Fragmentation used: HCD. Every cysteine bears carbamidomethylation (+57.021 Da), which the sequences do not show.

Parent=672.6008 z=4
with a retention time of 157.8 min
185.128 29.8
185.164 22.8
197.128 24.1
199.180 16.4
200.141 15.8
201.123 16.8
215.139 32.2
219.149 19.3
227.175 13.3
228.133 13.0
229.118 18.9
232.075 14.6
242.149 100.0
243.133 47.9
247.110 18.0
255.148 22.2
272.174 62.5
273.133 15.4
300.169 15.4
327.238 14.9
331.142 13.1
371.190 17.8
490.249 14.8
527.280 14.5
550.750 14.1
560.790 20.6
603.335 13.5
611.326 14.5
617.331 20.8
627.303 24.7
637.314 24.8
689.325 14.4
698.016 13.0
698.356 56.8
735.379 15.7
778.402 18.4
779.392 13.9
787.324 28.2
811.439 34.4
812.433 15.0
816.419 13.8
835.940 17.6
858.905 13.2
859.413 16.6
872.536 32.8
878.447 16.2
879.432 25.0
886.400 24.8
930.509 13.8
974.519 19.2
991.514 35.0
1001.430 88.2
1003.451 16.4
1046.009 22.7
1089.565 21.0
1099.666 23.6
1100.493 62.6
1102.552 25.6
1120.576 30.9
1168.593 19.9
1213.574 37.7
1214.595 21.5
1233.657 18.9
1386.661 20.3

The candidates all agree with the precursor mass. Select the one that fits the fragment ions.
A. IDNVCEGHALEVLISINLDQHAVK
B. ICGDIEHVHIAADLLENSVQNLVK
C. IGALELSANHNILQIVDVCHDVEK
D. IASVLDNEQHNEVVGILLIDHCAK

IGALELSANHNILQIVDVCHDVEK, choice C. Compare the matched b and y ions: 1 for A, 1 for B, 16 for C and 2 for D.

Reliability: 99%
What each peak is: {"242.149": "b3", "371.190": "GALE internal", "490.249": "y4", "550.750": "y9++", "560.790": "b11++", "617.331": "b12++", "627.303": "y5", "735.379": "y19+++", "778.402": "y20+++", "787.324": "y6", "886.400": "y7", "1001.430": "y8", "1046.009": "y18++", "1100.493": "y9", "1102.552": "y19++", "1120.576": "b11", "1213.574": "y10", "1214.595": "y21-H2O++", "1233.657": "b12"}